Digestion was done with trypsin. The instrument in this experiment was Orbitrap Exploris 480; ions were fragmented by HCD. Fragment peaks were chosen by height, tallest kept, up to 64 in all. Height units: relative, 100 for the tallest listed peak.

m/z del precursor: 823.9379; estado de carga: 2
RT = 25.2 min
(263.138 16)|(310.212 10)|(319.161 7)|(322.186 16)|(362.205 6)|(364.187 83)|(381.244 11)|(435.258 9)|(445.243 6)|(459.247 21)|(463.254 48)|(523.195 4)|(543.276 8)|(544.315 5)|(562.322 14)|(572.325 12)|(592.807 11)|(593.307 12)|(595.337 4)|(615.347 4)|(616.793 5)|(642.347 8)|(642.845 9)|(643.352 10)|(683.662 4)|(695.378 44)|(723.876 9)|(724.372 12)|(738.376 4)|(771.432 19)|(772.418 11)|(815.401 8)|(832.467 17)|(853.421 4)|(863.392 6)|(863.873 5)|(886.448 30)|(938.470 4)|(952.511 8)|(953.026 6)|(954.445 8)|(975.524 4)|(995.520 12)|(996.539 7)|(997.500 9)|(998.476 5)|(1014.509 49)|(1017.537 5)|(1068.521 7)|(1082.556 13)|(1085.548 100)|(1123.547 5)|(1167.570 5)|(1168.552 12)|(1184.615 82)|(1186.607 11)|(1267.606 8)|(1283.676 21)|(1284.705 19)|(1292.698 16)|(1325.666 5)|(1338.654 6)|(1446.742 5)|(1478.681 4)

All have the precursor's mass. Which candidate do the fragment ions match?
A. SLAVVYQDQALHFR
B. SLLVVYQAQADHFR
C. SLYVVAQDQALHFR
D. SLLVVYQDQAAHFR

Answer: C, SLYVVAQDQALHFR. b and y ions matched to peaks: 9 for A, 5 for B, 18 for C and 5 for D.

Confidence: confident, 99%
Peak identities: y(2)+ 322.186, y(3)+ 459.247, y(4)+ 572.325, y(6)+ 771.432, y(7)+ 886.448, y(8)+ 1014.509, y(9)+ 1085.548, y(9)++ 543.276, y(10)+ 1184.615, y(10)++ 592.807, y(11)+ 1283.676, y(11)++ 642.347, y(12)+ 1446.742, y(12)++ 723.876, b(3)+ 364.187, b(4)+ 463.254, b(5)+ 562.322, b(12)+ 1325.666, y(8)-NH3+ 997.500, y(9)-NH3+ 1068.521, y(10)-NH3+ 1167.570, b(4)-H2O+ 445.243, b(5)-H2O+ 544.315, b(6)-H2O+ 615.347, a(4)+ 435.258, internal YV 263.138, internal YVV 362.205, y(10)++ iso1 593.307, y(11)++ iso1 642.845, y(11)++ iso2 643.352, y(12)++ iso1 724.372